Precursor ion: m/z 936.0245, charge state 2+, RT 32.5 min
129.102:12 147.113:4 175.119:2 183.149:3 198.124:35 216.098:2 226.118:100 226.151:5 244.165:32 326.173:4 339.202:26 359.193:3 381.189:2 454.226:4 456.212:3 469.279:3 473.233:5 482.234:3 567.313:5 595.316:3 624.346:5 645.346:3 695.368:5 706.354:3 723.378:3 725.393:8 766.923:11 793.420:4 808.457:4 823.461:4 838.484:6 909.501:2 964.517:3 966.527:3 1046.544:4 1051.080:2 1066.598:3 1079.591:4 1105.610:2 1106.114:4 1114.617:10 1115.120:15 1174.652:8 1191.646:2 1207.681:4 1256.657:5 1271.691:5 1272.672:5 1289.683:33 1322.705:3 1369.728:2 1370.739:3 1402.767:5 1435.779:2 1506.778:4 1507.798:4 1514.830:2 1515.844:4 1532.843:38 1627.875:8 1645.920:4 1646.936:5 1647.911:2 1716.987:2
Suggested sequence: [+57.0215]-PALPLDQLQITHKDPK
Confidence: 0.90
Runners-up: n/a
PTMs: carbamidomethylation on the N-terminus
Chemical formula: C84H139N23O25
Theoretical neutral mass: 1870.0312 Da
Precursor error: +1.7 ppm
Matched intensity: 67%
Precursor neutral mass: 1870.034 Da
Residues the ladder does not order: Q7-L8, H12-K13
Interpreted peaks: 129.10 (y(1)-H2O); 147.11 (y(1)); 198.12 (a(2)); 226.12 (b(2)); 244.17 (y(2)); 326.17 (PLD internal); 339.20 (b(3)); 359.19 (y(3)); 381.19 (HKD internal); 454.23 (PLDQ internal); 469.28 (y(4)-H2O); 482.23 (THKD internal); 567.31 (PLDQL internal); 624.35 (y(5)); 695.37 (PLDQLQ internal); 725.39 (y(6)); 766.92 (y(13)^2); 823.46 (y(14)^2); 838.48 (y(7)); 966.53 (y(8)); 1207.68 (y(10)); 1322.71 (y(11)); 1435.78 (y(12)); 1514.83 (y(13)-H2O); 1515.84 (y(13)-H2O iso1); 1532.84 (y(13)); 1627.88 (b(14)); 1645.92 (y(14)); 1646.94 (y(14) iso1); 1716.99 (y(15))

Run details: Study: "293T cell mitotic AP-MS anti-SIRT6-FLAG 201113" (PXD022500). Sample origin: Homo sapiens. Sample conditions: strain: HEK293T; material: cells; treatment: paclitaxel (mitotic arrest); time: mitosis; medium: DMEM with 10% fetal bovine serum; extract: anti-FLAG immunoprecipitation, in-gel digest. Protein cleavage by trypsin. Acquisition: HCD on Q Exactive HF.